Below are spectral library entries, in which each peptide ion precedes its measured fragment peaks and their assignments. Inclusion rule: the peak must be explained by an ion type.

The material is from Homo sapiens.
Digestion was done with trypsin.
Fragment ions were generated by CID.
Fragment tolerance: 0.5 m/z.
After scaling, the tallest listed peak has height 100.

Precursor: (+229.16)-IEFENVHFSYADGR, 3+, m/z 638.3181
841.8	100% "b(12)^2"
549.6	19% "b(7)^2"
232.1	19% "y(2)"
815.3	12% "y(7)"
666.8	11% "b(9)^2"
961.4	11% "b(6)"
862.4	9% "b(5)"
623.4	7% "b(8)^2"
721.2	6% "y(12)^2"
418.2	3% "y(4)"
619.3	2% "b(3)"
Posterior probability: 99%

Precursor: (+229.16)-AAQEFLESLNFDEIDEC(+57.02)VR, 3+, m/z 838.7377
740.7	100% "b(11)^2"
678.2	44% "y(5)"
600.7	24% "b(9)-H2O^2"
1035.4	21% "y(8)"
1018.4	19% "b(7)"
791.3	18% "y(6)"
919.1	17% "b(14)^2"
563.2	17% "y(4)"
776.3	16% "b(5)"
679.2	16% "y(5) isotope"
1170.7	14% "b(18)^2"
889.5	13% "b(6)"
862.5	13% "b(13)^2"
1218.6	12% "b(9)"
434.2	12% "y(3)"
1296.6	11% "y(10)"
629.2	11% "b(4)"
792.2	10% "y(6) isotope"
1297.5	9% "y(10) isotope"
1182.5	9% "y(9)"
1219.6	8% "b(9) isotope"
666.7	8% "b(10)^2"
748.4	7% "a(5)"
777.4	7% "b(5) isotope"
610.3	7% "b(9)^2"
Posterior probability: 99%

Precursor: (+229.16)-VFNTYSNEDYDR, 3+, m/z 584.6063
898.0	100% "y(7)"
691.4	84% "b(4)"
449.6	80% "y(7)^2"
427.9	76% "b(5)^2"
471.1	69% "b(6)^2"
519.4	68% "b(7)-H2O^2"
568.0	58% "y(4)"
673.2	54% "b(4)-H2O"
590.2	49% "b(3)"
697.2	48% "y(5)"
592.7	48% "b(8)^2"
854.3	43% "b(5)"
941.3	35% "b(6)"
650.1	27% "b(9)^2"
Posterior probability: 98%

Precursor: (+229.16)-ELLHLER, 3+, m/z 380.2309
417.2	100% "y(3)"
585.5	83% "b(3)"
277.8	67% "y(4)^2"
361.8	64% "b(4)^2"
472.2	44% "b(2)"
554.2	35% "y(4)"
304.2	19% "y(2)"
374.2	18% "p-H2O^3"
175.2	16% "y(1)"
482.8	14% "b(6)^2"
334.2	12% "y(5)^2"
110.0	12% "immonium H"
555.2	12% "y(4) isotope"
359.3	11% "b(1)"
473.3	9% "b(2) isotope"
Posterior probability: 85%
Close rivals: (+229.16)-EILHLER (confidence 10%)